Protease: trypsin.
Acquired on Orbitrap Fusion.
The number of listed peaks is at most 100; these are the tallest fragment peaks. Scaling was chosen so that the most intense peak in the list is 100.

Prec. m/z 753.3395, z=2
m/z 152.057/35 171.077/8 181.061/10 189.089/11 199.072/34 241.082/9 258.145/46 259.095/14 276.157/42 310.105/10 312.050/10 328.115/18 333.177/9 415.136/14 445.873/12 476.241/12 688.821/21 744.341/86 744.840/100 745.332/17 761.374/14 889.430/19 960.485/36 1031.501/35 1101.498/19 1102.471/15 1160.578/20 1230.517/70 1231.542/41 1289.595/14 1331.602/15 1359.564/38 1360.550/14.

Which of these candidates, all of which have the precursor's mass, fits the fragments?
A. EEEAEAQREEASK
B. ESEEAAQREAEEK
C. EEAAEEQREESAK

B
Matches among the b and y ions: 3 for A, 11 for B and 3 for C.

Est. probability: 0.99
Peak annotations:
ion	m/z
y2	276.157
y4	476.241
y6	761.374
y7	889.430
y8	960.485
y9	1031.501
y11	1289.595
y12++	688.821
b10	1101.498
b11	1230.517
b12	1359.564
y2-H2O	258.145
b2-H2O	199.072
b3-H2O	328.115
a2	189.089
precursor-H2O++	744.341
precursor-NH3++	744.840
EE-H2O internal	241.082
EE internal	259.095